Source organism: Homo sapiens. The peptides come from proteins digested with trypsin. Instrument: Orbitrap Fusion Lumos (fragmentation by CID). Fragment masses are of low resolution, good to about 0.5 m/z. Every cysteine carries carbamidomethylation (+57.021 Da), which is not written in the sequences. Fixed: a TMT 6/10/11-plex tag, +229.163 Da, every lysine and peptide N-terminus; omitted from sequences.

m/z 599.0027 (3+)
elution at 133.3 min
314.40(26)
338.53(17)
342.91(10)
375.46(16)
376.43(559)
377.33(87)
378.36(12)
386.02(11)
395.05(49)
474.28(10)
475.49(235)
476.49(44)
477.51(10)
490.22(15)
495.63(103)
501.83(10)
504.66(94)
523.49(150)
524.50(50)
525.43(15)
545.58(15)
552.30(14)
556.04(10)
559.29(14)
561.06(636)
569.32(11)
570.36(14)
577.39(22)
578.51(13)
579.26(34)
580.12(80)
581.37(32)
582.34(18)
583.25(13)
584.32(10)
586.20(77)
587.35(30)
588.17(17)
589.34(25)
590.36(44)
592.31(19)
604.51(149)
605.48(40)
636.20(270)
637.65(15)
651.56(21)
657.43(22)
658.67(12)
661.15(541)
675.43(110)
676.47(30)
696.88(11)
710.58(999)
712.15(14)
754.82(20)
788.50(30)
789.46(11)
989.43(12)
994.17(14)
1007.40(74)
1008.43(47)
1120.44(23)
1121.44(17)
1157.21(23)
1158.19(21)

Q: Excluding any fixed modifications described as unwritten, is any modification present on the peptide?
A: Yes, the following: oxidation on M4.

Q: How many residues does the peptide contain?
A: The peptide has 12 residues.

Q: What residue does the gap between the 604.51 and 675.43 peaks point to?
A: The interval measures 70.92 and matches alanine (A), residue mass 71.04.

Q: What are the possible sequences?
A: SLDM[+15.9949]DSIIAEVK
How sure: 90%
Lower-ranked matches: LSTGCTGTLVAEK - 5%
The fragments do not clearly separate these candidates.

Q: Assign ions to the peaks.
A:
- 710.58: b11++
- 561.06: b8++
- 376.43: y1+
- 661.15: b10++
- 475.49: y2+
- 604.51: y3+
- 675.43: y4+
- 504.66: b7++
- 377.33: y1+ isotope
- 1007.40: b7+
- 395.05: y5++
- 1008.43: b7+ isotope
- 476.49: y2+ isotope
- 605.48: y3+ isotope
- 676.47: y4+ isotope
- 788.50: y5+
- 1120.44: b8+
- 657.43: y4-H2O+
- 1121.44: b8+ isotope
- 789.46: y5+ isotope

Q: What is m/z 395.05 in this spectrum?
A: At m/z 395.05: y5++, corresponding to the last 5 residues (IAEVK), charge 2+.